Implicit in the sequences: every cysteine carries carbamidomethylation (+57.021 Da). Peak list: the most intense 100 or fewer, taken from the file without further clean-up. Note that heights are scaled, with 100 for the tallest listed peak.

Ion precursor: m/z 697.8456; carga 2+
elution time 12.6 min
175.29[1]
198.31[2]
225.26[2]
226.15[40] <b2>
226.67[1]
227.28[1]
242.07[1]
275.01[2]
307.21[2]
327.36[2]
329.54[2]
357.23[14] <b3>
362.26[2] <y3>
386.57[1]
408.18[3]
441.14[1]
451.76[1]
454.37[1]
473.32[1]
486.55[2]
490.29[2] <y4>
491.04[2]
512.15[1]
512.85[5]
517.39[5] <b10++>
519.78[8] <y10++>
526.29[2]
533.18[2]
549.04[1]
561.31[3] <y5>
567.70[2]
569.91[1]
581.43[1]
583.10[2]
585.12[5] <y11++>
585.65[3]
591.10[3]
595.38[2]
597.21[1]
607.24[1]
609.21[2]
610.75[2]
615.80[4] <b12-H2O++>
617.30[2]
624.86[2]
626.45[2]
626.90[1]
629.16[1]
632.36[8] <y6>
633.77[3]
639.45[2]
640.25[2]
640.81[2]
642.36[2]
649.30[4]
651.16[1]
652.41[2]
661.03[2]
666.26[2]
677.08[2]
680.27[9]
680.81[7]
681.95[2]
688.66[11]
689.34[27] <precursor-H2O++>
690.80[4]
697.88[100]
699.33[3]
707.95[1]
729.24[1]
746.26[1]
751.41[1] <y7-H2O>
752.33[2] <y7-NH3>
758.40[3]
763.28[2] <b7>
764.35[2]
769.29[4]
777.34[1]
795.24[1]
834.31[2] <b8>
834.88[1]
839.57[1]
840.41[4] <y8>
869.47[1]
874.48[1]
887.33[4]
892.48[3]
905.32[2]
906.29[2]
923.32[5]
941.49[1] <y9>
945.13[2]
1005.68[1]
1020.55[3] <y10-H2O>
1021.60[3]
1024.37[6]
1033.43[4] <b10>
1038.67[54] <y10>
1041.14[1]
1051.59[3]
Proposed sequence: PQMPTAHAAQSQK
How sure: 0.99
Also possible: none
Chemical formula: C58H95N19O19S; Matched intensity: 40%; Protein match: Ubiquitin-associated protein 2 (Ubap2, Q91VX2); Measured neutral mass: 1393.677 Da; Order not fixed by the main ion series: P1-Q2, A6-H7, S11-K13

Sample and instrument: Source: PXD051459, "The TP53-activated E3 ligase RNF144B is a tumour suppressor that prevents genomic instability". Sample: Mus musculus. Sample conditions: material: oncogene-expressing (E1A, HRas G12V) mouse embryonic fibroblasts; genotype: control shRNA (Renilla); medium: DMEM with 10% FBS. For digestion, trypsin was used. Instrument: Orbitrap Eclipse; fragmentation: HCD. Fragments were measured at unit resolution, so match them within 0.5 m/z.